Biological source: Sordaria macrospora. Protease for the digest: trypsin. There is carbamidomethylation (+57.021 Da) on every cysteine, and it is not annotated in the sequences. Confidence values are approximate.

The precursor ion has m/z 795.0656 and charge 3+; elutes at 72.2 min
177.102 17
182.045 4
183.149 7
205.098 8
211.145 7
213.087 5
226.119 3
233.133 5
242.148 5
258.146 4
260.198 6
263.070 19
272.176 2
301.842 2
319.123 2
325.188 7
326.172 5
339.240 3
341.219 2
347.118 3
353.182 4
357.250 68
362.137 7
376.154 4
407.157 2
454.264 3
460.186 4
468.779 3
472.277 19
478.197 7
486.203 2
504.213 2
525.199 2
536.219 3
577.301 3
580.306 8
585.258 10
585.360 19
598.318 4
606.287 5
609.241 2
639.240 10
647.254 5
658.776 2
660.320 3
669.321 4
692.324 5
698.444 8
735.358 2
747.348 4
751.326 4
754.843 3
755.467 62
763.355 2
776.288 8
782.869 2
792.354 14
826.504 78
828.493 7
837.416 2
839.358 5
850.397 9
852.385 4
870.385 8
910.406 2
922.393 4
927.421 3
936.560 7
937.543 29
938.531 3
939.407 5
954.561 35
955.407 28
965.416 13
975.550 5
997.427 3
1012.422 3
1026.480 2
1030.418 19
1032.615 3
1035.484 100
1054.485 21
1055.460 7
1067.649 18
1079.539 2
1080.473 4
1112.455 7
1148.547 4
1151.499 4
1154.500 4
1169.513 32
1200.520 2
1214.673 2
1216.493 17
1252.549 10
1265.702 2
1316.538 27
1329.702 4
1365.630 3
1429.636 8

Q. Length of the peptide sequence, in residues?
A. Residues: 22.

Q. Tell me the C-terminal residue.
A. Lysine, K.

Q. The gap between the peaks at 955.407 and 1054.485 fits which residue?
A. The gap amounts to 99.078; the matching residue is valine (V) at residue mass 99.068.

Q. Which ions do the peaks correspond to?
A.
a2	177.102
int(PL-CO)	183.149
b2	205.098
int(PL)	211.145
int(DP)	213.087
int(IQ)	242.148
y2	260.198
int(DM[Oxidation])	263.070
int(LDP)	326.172
y3-H2O	339.240
y3	357.250
int(VDM[Oxidation])	362.137
int(DM[Oxidation]I)	376.154
b4	407.157
y4-H2O	454.264
b5-H2O	460.186
y9-H2O 2+	468.779
y4	472.277
b5	478.197
int(DM[Oxidation]IQ)	504.213
int(YVDM[Oxidation])	525.199
b11 2+	585.258
y5	585.360
b6	606.287
b12 2+	658.776
y6	698.444
y7	755.467
b8	792.354
y8	826.504
a9	927.421
y9-H2O	936.560
y9-NH3	937.543
y9	954.561
b9	955.407
b10	1054.485
y10	1067.649
b11-H2O	1151.499
b11	1169.513
y11	1214.673
b12-CH4SO	1252.549
b12	1316.538
y12	1329.702
b13-CH4SO	1365.630
b13	1429.636

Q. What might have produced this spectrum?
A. GFDSAKGEYVDM[Oxidation]IQAGILDPLK
Estimated confidence: very high, 99%

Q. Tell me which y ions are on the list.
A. y2, y3, y4, y5, y6, y7, y8, y9, y10, y11 and y12.

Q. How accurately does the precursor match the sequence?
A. From the calculated m/z, 795.0665, an error of -1.1 ppm follows.

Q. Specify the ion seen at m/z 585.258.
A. m/z 585.258 is b11 2+: the first 11 residues (GFDSAKGEYVD), charge 2+.